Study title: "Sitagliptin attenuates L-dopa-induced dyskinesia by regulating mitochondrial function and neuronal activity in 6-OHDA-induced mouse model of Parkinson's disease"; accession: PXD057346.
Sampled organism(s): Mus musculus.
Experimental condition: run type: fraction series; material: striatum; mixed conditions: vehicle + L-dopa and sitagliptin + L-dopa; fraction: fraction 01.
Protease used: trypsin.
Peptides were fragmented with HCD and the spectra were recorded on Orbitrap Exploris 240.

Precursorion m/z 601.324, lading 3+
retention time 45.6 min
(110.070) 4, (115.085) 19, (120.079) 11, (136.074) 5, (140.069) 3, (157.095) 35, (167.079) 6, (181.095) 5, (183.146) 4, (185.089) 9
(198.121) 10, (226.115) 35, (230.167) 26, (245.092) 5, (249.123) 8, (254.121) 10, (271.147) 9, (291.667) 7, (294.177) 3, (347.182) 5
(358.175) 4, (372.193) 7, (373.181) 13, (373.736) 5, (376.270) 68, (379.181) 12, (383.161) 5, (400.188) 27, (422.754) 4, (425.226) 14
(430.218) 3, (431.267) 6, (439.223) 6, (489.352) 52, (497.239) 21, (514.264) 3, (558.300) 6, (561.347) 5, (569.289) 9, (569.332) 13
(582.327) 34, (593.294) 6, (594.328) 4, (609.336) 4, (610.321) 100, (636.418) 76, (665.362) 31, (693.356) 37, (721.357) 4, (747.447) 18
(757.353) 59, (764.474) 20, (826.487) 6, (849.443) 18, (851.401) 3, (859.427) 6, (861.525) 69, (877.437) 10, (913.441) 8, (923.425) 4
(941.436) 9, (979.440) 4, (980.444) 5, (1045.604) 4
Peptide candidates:
1. NREPLM(+15.99)PSPQFIK(+229.16): firm, 99%
Monoisotopic mass: 1800.9759 Da; Matched intensity: 80%; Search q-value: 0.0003; Precursor neutral mass: 1800.950 Da; Residues the ladder does not order: N1-R2, P7-S8
Ion assignments:
- 610.321: b5
- 636.418: y3
- 861.525: y5
- 376.270: y1
- 757.353: b6
- 489.352: y2
- 693.356: b6-CH4SO
- 226.115: internal PQ
- 157.095: internal PS-CO
- 582.327: a5
- 400.188: b3
- 230.167: whole tag
- 497.239: b4
- 764.474: y4
- 747.447: y4-NH3
- 373.181: internal PQF
- 379.181: b6²⁺
- 120.079: immonium F
- 254.121: b2-NH3
- 198.121: internal PQ-CO
- 877.437: b8-CH4SO
- 185.089: internal PS
- 271.147: b2
- 941.436: b8
- 249.123: b4²⁺
- 913.441: a8
- 372.193: a3
- 431.267: y5²⁺
- 167.079: internal PS-H2O
- 593.294: b5-NH3
- 245.092: internal M(+15.99)P
- 383.161: b3-NH3
- 422.754: y5-NH3²⁺
- 1045.604: y7
- 358.175: internal PLM(+15.99)
- 923.425: b8-H2O